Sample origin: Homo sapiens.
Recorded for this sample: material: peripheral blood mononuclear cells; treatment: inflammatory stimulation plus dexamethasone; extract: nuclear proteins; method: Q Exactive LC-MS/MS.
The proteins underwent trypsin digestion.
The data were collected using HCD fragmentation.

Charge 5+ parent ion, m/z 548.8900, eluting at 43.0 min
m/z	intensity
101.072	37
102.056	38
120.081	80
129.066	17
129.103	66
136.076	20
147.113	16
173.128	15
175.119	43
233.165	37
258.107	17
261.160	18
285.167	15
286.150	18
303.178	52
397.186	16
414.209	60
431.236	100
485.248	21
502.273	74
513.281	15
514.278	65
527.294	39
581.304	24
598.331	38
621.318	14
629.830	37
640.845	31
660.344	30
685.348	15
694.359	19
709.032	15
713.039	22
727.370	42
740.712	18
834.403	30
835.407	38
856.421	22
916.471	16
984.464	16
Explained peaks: 175.119 is y1, 303.178 is y2, 431.236 is y3, 502.273 is y4, 660.344 is y6, 285.167 is b2, 414.209 is b3, 527.294 is b4, 598.331 is b5, 727.370 is b6, 713.039 is b18^3, 286.150 is y2-NH3, 485.248 is y4-NH3, 397.186 is b3-NH3, 581.304 is b5-NH3, 101.072 is a1, 258.107 is EQ internal, 102.056 is imm. E
Possible identities:
1. QRELAEQELEKQRQLAEGTAQQR isolated at M+1: 0.90
Modified residues: none; Share of listed intensity explained: 53%; Bond coverage: 11 of 22; Protein match: Plectin (PLEC, Q15149); Order taken from the database: Q1-R2, Q7-E17